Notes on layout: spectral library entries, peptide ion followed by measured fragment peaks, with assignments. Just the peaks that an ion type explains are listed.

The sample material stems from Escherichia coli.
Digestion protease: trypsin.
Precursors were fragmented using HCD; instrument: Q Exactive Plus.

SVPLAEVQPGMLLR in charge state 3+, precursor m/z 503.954
(1113.605, 91) [y10]
(913.530, 58) [y8]
(814.461, 75) [y7]
(797.431, 51) [y7-NH3]
(686.401, 999) [y6]
(638.350, 85) [int. PLAEVQ]
(589.349, 183) [y5]
(532.329, 92) [y4]
(510.292, 236) [int. PLAEV]
(411.223, 399) [int. PLAE]
(401.286, 97) [y3]
(343.704, 290) [y6²⁺]
(300.155, 58) [int. AEV]
(282.181, 160) [int. PLA]
(211.144, 169) [int. PL]
(201.087, 49) [int. AE]
(197.128, 123) [int. VP]
(187.108, 166) [b2]
(183.149, 212) [int. PL-CO]
(175.119, 150) [y1]
(169.133, 189) [int. VP-CO]
(159.113, 671) [a2]
(155.081, 57) [int. PG]
Reliability: high

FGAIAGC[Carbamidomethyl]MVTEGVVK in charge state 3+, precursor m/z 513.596
(862.468, 197) [y8]
(731.429, 542) [y7]
(677.307, 204) [b7]
(632.362, 999) [y6]
(531.315, 225) [y5]
(460.256, 130) [b5]
(402.270, 215) [y4]
(387.187, 184) [int. VTEG]
(288.118, 132) [int. TEG]
(276.134, 268) [b3]
(246.181, 264) [y2]
(205.097, 242) [b2]
(201.124, 137) [int. VT]
(147.113, 280) [y1]
(133.043, 256) [immonium C(cam)]
(130.086, 133) [y1-NH3]
(129.102, 300) [y1-H2O]
(120.081, 546) [immonium F]
Reliability: high

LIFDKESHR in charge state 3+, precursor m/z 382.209
(528.251, 37) [y4]
(459.726, 113) [y7²⁺]
(399.210, 67) [y3]
(386.192, 49) [y6²⁺]
(328.677, 122) [y5²⁺]
(261.158, 40) [int. IF]
(233.165, 49) [int. IF-CO]
(227.175, 34) [b2]
(199.181, 268) [a2]
(175.119, 140) [y1]
(158.093, 39) [y1-NH3]
(120.081, 312) [immonium F]
(110.072, 87) [immonium H]
(102.056, 34) [immonium E]
(86.097, 999) [immonium L/I]
(84.081, 200) [immonium K-NH3]
(84.045, 53) [immonium E-H2O]
Reliability: high